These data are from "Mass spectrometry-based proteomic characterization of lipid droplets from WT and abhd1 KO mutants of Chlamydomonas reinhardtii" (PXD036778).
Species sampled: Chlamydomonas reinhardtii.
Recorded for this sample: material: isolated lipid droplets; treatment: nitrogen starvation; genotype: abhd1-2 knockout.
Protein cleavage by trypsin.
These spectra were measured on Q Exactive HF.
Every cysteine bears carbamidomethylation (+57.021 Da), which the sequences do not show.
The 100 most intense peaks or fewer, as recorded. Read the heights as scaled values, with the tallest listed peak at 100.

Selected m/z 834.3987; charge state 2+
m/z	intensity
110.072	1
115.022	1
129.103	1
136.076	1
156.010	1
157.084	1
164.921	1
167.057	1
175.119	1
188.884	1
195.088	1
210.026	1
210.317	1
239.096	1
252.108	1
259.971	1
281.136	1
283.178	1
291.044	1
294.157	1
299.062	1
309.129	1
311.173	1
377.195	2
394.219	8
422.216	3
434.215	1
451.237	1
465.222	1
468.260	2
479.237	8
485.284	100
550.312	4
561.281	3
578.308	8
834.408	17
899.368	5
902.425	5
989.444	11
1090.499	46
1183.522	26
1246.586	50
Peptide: LGNHGVTSCAADPGGVR, probable
Modifications: only the fixed ones
Calculated monoisotopic mass: 1666.7846 Da
Precursor mass error: -1.0 ppm
Intensity explained: 95%
Cleavages seen: 7 of 16
Protein match: Uncharacterized protein (CHLRE_16g685400v5, A8ISA5)
Position in protein: 185-201
Measured neutral mass: 1666.783 Da
Order taken from the database: L1-H4, C9-D12, P13-V16
Labelled peaks:
485.284	y5
1246.586	y13
1090.499	y11
1183.522	b12
834.408	p^2
989.444	y10
394.219	a4
578.308	b6
479.237	b5
902.425	y9
550.312	a6
422.216	b4
561.281	b6-NH3
468.260	y5-NH3
175.119	y1
110.072	immonium H
252.108	internal-NH
309.129	internal-GNH
195.088	internal-HG
311.173	internal-PGGV
294.157	internal-HGV